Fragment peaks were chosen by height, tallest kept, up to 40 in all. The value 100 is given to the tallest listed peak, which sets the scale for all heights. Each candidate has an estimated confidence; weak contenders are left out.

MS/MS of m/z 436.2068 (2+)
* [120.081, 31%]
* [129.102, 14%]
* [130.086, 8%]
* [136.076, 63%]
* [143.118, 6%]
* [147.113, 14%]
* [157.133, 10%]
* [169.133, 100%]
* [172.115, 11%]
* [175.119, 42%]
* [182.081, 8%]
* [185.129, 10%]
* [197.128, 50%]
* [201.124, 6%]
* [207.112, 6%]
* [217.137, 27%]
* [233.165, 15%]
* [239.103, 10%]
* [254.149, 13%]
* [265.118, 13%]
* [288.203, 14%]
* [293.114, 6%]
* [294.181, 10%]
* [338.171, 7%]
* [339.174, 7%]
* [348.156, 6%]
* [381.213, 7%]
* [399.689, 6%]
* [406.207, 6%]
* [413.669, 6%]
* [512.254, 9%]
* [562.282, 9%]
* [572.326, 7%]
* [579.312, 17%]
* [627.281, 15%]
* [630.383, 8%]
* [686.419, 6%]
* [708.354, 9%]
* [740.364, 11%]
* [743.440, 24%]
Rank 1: MLDMSFK - confident, 99%
PTMs: none
Calculated monoisotopic mass: 870.3979 Da
Precursor mass error: +1.3 ppm
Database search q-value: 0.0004
Source protein: Nesprin-2 (SYNE2, Q8WXH0)
Taxon: Homo sapiens
Measured neutral mass: 870.399 Da
Fragment assignments:
  120.081 F immonium
  129.102 y1-H2O
  130.086 y1-NH3
  147.113 y1
  217.137 a2
  294.181 y2
  381.213 y3
  512.254 y4
  627.281 y5
  740.364 y6

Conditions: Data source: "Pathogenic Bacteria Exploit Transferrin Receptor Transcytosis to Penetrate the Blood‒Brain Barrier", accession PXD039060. The material is from Homo sapiens. Digestion of the proteins employed trypsin. The spectra come from Q Exactive HF, and fragmentation was by HCD.